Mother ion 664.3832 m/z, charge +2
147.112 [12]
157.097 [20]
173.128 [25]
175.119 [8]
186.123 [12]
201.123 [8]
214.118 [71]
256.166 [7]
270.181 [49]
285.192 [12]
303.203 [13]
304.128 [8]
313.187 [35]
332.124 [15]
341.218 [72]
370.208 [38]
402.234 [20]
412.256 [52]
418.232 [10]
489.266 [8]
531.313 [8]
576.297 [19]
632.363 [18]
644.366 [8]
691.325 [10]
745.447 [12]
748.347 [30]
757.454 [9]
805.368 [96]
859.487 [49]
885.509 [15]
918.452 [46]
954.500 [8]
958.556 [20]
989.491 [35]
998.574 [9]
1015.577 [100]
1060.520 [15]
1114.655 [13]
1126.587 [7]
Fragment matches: 147.112: y1; 157.097: int. VG; 186.123: a2; 214.118: b2; 256.166: int. VGV; 270.181: int. LVG; 285.192: a3; 303.203: y3; 313.187: b3; 370.208: b4; 418.232: y4; 531.313: y5; 632.363: y6; 745.447: y7; 859.487: y8; 958.556: y9; 1015.577: y10; 1114.655: y11
Best match: [+43.0058]-GLVGVNLTLDGVK - 0.99
Mods: carbamylation on the N-terminus | Chemical formula: C58H102N16O19 | Monoisotopic mass: 1326.7507 Da | Mass error: +0.9 ppm | Bond coverage: 10 of 12 | Protein's organism: Homo sapiens | Observed mass: 1326.752 Da

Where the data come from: Species sampled: Homo sapiens. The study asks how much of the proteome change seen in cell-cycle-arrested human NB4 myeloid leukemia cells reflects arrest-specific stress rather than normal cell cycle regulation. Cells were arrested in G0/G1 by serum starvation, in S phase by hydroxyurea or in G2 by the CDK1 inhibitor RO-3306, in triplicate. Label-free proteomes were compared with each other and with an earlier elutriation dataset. Experimental condition: strain: NB4; material: cells; medium: RPMI-1640; method: label-free nanoLC-MS/MS, Q Exactive, Top10 HCD. Fragmentation type: HCD.